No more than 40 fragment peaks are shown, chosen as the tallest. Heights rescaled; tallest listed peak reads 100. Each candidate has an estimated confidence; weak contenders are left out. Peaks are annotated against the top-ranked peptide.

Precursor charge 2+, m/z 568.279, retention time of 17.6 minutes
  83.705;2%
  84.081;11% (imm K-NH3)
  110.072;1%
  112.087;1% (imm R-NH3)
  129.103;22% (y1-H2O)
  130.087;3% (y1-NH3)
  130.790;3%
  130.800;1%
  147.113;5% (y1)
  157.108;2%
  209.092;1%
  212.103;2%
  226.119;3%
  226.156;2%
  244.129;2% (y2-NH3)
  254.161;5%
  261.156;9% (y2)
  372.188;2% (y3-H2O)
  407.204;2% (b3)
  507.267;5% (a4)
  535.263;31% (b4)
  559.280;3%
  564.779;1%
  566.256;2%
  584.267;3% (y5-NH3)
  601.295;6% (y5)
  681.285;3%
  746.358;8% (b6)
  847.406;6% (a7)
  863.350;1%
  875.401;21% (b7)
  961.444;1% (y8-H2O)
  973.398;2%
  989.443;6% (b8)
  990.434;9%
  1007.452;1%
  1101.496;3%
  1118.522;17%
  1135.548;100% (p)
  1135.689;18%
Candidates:
1. RSYQPNENK (prob. 99%)
Molecular formula: C47H74N16O17
Calculated mass: 1134.5418 Da
Backbone bonds with an ion: 5 of 8
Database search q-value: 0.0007
Protein match: Protein FAM83B (FAM83B, Q5T0W9)
Position in protein: 987-995
Species: Homo sapiens

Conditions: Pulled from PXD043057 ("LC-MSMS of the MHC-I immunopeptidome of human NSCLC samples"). Taxonomy: Homo sapiens. Experimental condition: material: lung tumor tissue; clinical group: non-small cell lung carcinoma; extract: MHC class I immunoprecipitation (W6/32), eluted peptides. There was no protease digestion in this experiment. Tandem mass spectra were obtained on orbitrap.